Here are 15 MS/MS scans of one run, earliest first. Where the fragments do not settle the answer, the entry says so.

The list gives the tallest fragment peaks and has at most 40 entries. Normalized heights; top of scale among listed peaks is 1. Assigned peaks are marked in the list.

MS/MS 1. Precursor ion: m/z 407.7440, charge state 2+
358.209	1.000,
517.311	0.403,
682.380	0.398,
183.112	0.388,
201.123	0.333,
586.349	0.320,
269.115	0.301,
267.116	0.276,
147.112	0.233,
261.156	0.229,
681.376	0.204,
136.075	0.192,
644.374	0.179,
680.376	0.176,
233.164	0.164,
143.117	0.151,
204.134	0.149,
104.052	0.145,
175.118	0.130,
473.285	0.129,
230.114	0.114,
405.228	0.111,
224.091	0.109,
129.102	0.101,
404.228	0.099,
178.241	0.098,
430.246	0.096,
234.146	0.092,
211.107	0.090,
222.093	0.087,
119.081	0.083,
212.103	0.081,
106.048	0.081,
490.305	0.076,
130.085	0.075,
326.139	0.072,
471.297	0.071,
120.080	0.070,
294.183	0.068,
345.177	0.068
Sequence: not identified

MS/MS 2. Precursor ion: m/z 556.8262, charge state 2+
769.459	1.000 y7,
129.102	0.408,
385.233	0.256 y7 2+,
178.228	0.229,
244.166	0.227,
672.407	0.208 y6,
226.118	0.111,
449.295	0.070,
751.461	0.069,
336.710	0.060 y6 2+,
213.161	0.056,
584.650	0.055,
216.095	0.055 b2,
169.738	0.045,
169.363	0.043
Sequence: TNKPPISLSR, 0.90
Modified residues: none
Order taken from the database: T1-N2, P5-R10

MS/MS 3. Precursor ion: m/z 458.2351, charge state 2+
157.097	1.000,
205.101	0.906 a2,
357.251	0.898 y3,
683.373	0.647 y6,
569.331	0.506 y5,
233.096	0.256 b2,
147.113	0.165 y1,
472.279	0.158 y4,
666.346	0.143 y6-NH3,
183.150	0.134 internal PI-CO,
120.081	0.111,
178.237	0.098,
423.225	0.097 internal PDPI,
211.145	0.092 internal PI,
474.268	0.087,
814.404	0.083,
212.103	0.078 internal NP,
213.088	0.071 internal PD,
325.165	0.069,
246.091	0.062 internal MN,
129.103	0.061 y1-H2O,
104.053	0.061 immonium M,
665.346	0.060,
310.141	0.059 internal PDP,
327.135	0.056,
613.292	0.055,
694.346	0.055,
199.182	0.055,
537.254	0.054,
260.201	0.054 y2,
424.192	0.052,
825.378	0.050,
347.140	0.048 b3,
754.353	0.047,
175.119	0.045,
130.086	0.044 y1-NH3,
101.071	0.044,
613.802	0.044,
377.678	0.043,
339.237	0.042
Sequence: TMNPDPIK, 0.99
Modified residues: none
Order taken from the database: T1-M2

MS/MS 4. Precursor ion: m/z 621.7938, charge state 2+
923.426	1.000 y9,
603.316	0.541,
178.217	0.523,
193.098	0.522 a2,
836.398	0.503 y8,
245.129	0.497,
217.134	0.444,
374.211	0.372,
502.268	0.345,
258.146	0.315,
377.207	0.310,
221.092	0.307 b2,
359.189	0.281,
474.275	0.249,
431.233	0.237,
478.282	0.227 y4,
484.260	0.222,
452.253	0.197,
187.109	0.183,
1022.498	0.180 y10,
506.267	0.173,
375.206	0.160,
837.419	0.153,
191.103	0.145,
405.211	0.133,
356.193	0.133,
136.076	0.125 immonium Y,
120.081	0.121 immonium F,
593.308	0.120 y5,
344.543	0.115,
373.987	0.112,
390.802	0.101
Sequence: GYVSGGEDGFVR, 0.90
Modified residues: none
Order taken from the database: G1-Y2, G5-E7, G9-R12

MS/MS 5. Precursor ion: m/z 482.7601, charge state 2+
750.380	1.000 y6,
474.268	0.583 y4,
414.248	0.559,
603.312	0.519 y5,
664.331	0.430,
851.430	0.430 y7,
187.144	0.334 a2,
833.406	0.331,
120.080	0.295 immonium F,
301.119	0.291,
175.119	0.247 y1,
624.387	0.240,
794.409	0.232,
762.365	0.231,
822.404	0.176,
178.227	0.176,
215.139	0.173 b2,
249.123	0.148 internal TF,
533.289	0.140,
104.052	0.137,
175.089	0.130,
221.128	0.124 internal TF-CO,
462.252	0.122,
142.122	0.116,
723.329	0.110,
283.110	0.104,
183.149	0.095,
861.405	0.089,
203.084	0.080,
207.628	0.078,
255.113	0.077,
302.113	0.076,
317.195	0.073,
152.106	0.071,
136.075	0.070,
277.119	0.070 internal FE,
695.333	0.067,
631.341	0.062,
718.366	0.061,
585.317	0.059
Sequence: LTFEGIER, 0.95
Modified residues: none
Order taken from the database: G5-E7

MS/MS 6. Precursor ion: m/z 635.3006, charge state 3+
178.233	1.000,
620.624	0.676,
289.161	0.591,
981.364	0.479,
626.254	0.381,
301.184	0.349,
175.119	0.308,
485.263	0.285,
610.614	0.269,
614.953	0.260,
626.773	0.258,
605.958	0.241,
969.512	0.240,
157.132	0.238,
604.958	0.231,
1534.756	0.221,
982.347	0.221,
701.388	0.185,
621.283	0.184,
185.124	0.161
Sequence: none found

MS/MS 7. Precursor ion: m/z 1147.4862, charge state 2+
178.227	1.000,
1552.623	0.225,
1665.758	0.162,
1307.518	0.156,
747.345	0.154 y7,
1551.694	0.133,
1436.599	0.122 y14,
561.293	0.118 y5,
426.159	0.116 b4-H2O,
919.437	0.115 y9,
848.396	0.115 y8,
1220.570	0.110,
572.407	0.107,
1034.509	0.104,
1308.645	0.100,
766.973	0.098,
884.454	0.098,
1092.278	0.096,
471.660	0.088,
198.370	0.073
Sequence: EAQDWLDESGEDATADDLEGK, 0.90
Modified residues: none
Order taken from the database: E1-D7, E8-D12, A15-D16, D17-K21

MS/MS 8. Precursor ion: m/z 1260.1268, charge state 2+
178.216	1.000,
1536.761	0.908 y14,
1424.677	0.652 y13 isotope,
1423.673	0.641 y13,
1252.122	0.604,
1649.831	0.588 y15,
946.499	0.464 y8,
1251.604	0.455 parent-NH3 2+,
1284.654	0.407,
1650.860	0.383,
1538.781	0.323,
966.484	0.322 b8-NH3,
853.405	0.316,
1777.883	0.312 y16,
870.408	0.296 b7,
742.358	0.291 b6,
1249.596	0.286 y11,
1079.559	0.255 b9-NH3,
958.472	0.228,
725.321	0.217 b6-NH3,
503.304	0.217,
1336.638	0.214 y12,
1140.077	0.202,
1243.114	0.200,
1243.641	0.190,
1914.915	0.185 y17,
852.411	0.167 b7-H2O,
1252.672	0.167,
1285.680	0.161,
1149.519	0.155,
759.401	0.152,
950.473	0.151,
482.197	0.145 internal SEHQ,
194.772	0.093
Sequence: QIFSEHQILSSTSDSNLESQLR, 0.90
Modified residues: none
Order taken from the database: Q1-E5, T12-D14, S15-R22

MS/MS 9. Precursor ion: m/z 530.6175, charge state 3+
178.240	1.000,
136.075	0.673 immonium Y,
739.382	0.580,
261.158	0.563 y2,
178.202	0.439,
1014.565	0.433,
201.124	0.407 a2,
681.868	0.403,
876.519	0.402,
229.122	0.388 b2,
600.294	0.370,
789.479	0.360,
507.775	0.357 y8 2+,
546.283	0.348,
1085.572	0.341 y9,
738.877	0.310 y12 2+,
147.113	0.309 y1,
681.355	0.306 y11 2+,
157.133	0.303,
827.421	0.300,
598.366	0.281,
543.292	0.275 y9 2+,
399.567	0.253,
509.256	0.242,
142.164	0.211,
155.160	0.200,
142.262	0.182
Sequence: LDYIAHVQIFENK, 0.85; other, 0.15
Modified residues: none
Order taken from the database: Y3-I4, H6-E11

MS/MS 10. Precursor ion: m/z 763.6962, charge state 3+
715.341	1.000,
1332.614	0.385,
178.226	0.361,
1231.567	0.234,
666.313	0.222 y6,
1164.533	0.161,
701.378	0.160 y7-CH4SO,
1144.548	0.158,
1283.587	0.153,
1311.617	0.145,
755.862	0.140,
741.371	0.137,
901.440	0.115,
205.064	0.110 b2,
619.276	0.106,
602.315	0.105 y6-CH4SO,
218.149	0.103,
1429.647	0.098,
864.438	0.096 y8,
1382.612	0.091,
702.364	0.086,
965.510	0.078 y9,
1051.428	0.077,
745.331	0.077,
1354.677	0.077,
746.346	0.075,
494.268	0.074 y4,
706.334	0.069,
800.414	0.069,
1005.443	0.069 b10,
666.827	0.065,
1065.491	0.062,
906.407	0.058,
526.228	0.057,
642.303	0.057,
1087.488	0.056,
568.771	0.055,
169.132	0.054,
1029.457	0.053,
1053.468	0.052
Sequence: GM[Oxidation]VESTAVDVSMTTVVGDTM[Oxidation]VK, 0.85; other, 0.15
Modified residues: oxidation on M2 and oxidation on M20
Order taken from the database: G1-M2, V3-V10, S11-T13, G17-D18, T19-K22

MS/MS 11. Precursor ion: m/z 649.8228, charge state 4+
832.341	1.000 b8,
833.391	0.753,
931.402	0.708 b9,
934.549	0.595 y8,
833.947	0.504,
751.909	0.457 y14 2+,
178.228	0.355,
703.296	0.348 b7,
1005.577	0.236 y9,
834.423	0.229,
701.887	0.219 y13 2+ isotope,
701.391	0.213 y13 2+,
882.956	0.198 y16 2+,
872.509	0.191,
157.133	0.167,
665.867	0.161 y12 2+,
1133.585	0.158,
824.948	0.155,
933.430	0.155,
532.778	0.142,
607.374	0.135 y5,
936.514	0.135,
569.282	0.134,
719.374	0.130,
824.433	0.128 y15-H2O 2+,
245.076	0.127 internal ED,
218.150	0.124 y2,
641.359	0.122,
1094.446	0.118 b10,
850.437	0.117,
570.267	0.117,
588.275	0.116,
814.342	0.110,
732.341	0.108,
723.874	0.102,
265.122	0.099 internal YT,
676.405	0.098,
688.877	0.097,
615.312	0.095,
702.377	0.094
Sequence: KGDGTEDEVYTASTHAPMVYLLAK, 0.90
Modified residues: none
Order taken from the database: K1-D7, S13-H15, P17-V19, Y20-L22, A23-K24

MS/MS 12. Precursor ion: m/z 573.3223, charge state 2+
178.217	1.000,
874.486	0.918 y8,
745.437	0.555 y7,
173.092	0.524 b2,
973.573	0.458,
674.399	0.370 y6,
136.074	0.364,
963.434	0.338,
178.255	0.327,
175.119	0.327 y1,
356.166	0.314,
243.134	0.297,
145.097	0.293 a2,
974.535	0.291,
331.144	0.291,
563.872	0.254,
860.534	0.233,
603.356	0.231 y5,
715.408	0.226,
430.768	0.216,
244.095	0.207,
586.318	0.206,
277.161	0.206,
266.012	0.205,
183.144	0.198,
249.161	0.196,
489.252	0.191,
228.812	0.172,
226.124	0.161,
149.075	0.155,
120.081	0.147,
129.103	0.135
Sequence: TAVEAAAMLLR, 0.95
Modified residues: none
Order taken from the database: T1-A2, A7-L10

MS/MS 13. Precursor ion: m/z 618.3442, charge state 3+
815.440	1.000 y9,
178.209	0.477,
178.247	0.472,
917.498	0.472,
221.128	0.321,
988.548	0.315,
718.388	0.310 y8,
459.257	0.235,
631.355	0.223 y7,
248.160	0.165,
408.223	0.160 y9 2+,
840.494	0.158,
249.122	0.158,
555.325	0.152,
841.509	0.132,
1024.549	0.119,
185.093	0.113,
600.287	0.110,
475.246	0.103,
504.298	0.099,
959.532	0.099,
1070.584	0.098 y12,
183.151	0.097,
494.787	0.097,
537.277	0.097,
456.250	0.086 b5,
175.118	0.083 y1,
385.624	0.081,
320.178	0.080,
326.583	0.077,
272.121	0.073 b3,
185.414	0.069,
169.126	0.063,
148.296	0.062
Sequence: VGDLAVVEAALPSGVSGGVR, 0.90
Modified residues: none
Order taken from the database: V1-D3, L4-A5, V6-E8, A9-L11, G14-V19

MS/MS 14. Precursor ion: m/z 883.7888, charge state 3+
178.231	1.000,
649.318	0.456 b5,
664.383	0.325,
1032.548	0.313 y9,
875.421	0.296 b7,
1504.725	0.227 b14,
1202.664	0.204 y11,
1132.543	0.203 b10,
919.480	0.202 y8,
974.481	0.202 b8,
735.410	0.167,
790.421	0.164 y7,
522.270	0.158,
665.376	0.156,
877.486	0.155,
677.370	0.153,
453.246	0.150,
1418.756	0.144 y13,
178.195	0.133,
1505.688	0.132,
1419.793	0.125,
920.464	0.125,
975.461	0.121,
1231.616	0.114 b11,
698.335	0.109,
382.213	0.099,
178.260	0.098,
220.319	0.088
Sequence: RMDFVPEVSAVDTGIIEIDADTKK, 0.90
Modified residues: none
Order taken from the database: R1-V5, P6-E7, S9-A10, D12-T13, I18-K24

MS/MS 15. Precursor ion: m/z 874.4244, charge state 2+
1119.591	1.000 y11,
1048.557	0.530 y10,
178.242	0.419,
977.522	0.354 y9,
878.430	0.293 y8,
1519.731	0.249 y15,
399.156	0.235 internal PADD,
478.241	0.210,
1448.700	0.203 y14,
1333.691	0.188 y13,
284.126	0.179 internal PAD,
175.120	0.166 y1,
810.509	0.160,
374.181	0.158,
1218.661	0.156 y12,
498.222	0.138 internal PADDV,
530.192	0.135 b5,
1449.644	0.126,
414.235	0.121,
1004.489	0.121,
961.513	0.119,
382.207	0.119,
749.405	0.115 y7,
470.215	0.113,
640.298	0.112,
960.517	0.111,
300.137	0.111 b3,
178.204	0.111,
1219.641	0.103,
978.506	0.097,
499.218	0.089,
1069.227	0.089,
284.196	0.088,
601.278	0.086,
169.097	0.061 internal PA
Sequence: MPADDVAAVESAMTALR, 0.99
Modified residues: none
Order taken from the database: M1-P2, S11-L16

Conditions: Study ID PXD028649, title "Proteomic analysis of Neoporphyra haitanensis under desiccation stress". The origin of the sample is Pyropia haitanensis. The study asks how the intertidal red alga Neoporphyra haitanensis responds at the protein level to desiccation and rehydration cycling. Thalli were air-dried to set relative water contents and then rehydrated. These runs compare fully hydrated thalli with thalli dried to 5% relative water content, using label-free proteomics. Conditions of this sample: material: thalli; treatment: hydrated (control). The protease used was trypsin. These are HCD spectra acquired on Orbitrap Fusion Lumos.